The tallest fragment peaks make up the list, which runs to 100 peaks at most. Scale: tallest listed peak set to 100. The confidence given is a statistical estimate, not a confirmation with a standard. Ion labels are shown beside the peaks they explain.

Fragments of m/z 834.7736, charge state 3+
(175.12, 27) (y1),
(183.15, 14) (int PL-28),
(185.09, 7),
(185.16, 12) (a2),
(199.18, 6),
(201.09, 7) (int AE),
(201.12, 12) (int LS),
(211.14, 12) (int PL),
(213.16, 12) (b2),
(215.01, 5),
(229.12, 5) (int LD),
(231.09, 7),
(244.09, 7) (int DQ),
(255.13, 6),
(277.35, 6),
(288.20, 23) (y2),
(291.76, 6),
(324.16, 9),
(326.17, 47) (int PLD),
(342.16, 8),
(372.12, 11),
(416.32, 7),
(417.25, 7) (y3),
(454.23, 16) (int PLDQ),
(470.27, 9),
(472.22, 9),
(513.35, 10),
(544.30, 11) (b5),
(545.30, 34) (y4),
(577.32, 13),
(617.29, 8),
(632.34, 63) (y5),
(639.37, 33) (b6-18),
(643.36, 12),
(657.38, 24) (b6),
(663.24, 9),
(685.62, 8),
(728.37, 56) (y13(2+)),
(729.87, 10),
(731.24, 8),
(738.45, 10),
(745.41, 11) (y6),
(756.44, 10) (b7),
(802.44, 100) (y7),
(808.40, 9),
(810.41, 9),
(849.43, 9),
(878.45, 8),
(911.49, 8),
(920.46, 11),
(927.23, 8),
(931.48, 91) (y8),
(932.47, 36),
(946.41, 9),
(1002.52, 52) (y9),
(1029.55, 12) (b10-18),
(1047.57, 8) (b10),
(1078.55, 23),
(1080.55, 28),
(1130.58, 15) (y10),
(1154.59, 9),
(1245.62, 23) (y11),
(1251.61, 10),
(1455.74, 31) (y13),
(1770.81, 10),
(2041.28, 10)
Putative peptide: VLTTELVSGFPLDQAEGLSQEIR 0.99
Mass error: -0.9 ppm; Protein: Atypical kinase COQ8A, mitochondrial (COQ8A, Q8NI60); Organism: Homo sapiens; Residues the ladder does not order: V1-L2, T3-E5, S8-F10, P11-L12

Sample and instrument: The material is from Homo sapiens. Experimental condition: strain: K562; treatment: none (nuclear proteome); extract: nuclear extract, FASP digest; method: label-free, SAX fractionation; fraction: SAX pH 3. Fragmentation | HCD.